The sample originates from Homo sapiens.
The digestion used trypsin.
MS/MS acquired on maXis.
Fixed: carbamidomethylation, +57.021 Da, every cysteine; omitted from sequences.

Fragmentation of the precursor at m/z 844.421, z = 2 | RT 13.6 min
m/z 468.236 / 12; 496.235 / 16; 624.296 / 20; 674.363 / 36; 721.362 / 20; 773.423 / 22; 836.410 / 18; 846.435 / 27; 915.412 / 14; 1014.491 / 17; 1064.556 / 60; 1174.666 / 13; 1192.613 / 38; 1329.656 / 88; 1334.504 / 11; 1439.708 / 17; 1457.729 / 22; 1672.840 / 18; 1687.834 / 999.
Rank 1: VMQHQYQVSNLGQR - 90%
Modifications: none
Formula: C71H114N24O22S
Theoretical neutral mass: 1686.8260 Da
Matched intensity: 92%
Protein match: Integrin alpha-M (ITGAM, P11215)
Location: 950-963
Protein's organism: Homo sapiens
Residues whose order the peaks leave open: V1-M2, Y6-Q7, S9-R14
Fragment assignments: {"1687.834": "p", "1329.656": "y11", "1064.556": "y9", "1192.613": "y10", "674.363": "y6", "773.423": "y7", "1457.729": "y12", "624.296": "b5", "1439.708": "y12-H2O", "1014.491": "b8", "496.235": "b4", "915.412": "b7"}